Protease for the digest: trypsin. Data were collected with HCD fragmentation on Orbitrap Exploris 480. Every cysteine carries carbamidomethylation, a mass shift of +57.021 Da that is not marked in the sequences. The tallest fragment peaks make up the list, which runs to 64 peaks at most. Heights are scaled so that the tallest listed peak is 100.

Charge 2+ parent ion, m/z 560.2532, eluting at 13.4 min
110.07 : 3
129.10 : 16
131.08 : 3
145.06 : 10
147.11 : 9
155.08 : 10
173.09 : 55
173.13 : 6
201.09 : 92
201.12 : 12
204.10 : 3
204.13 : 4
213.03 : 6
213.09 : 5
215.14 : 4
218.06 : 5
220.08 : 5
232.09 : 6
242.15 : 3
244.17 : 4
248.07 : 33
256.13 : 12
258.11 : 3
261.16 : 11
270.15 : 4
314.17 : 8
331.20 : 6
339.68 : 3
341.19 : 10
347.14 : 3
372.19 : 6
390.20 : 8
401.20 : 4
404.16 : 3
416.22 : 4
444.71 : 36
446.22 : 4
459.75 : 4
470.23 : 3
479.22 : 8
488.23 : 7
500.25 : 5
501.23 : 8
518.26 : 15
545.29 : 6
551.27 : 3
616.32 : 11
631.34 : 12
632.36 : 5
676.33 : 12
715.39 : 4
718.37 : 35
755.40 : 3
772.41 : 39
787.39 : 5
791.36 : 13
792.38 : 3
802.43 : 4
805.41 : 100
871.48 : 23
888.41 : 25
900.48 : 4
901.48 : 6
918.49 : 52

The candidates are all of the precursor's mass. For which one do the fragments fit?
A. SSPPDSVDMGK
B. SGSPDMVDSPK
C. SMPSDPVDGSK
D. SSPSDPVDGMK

Choice B, SGSPDMVDSPK.

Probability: 0.99
Assigned peaks: 147.11: y1+ +K; 244.17: y2+ +P; 331.20: y3+ +S; 446.22: y4+ +D; 676.33: y6+ +MV; 791.36: y7+ +D; 888.41: y8+ +P; 444.71: y8++; 488.23: y9++ +S; 145.06: b2+ +SG; 232.09: b3+ +S; 129.10: y1-H2O+; 314.17: y3-NH3+; 479.22: y9-H2O++; 204.10: a3+
Further peaks fit a co-eluting peptide: AEISSIQENK (2+, m/z 559.79): 201.09: b2+; 261.16: y2+; 390.20: y3+; 401.20: b4+; 518.26: y4+; 631.34: y5+; 718.37: y6+; 805.41: y7+; 918.49: y8+